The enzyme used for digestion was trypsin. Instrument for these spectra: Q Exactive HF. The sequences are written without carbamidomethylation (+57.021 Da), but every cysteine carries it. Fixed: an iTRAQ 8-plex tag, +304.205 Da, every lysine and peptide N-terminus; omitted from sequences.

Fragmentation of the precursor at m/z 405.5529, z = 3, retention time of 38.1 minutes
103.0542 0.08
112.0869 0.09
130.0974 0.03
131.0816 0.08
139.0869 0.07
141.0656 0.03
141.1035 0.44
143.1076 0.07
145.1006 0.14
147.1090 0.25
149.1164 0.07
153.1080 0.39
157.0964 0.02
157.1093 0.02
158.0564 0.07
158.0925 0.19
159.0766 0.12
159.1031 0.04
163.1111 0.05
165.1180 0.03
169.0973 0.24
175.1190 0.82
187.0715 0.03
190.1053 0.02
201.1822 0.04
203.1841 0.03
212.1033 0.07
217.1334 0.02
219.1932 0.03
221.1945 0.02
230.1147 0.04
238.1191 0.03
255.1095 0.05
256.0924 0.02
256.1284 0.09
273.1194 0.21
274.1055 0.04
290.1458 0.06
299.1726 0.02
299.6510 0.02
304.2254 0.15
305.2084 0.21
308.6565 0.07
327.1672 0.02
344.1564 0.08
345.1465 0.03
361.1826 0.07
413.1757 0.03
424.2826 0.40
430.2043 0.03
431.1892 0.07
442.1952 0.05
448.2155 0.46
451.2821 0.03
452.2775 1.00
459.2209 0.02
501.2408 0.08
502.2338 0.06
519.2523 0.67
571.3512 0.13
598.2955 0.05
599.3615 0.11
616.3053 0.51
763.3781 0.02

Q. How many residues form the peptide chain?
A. A total of 8 residues.

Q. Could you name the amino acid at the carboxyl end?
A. That is arginine (R).

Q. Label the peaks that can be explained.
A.
y1 +R: 175.1190
y2 +D: 290.1458
y3 +A: 361.1826
y4 +S: 448.2155
y5 +A: 519.2523
y6 +P: 616.3053
y6++: 308.6565
y7 +F: 763.3781
b1 +F: 452.2775
y1-H2O: 157.1093
y1-NH3: 158.0925
y2-NH3: 273.1194
y3-NH3: 344.1564
y4-H2O: 430.2043
y4-NH3: 431.1892
y5-H2O: 501.2408
y6-H2O: 598.2955
y6-H2O++: 299.6510
a1: 424.2826
a2: 571.3512
int AS-CO: 131.0816
int AS-H2O: 141.0656
int PA-CO: 141.1035
int AS: 159.0766
int PA: 169.0973
int AD: 187.0715
int ASA-H2O: 212.1033
int ASA: 230.1147
int PAS-H2O: 238.1191
int SAD-H2O: 256.0924
int PAS: 256.1284
int SAD: 274.1055
int PASA: 327.1672
int PASAD: 442.1952
imm(R-NH3): 112.0869

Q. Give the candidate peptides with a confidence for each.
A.
1. FFPASADR - high, 99%